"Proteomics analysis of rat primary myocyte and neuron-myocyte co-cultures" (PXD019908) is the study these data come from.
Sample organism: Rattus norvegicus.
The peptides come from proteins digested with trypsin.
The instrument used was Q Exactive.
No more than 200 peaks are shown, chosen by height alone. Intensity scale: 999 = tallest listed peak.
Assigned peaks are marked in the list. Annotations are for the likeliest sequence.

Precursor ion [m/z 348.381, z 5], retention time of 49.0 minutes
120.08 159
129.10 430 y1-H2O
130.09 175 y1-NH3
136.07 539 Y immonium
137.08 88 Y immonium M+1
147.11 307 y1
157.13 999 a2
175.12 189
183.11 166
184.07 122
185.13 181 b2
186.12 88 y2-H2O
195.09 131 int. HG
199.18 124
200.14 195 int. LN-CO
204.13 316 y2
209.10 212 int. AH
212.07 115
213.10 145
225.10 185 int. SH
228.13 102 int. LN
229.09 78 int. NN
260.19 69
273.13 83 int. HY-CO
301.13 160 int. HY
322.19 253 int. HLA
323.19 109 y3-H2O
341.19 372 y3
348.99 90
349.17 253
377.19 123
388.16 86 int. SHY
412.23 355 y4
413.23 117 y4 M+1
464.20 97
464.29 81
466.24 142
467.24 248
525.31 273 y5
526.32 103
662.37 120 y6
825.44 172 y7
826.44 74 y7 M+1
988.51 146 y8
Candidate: ALLNNSHYYHLAHGK (0.99)
Mods: none | Matched intensity: 74% | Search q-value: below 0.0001 | Protein match: Dihydrolipoyl dehydrogenase, mitochondrial (Dld, Q6P6R2) | Protein positions: 90-104 | Taxon: Rattus norvegicus | Neutral mass: 1736.869 Da | Order not fixed by the main ion series: A1-L2, L3-H7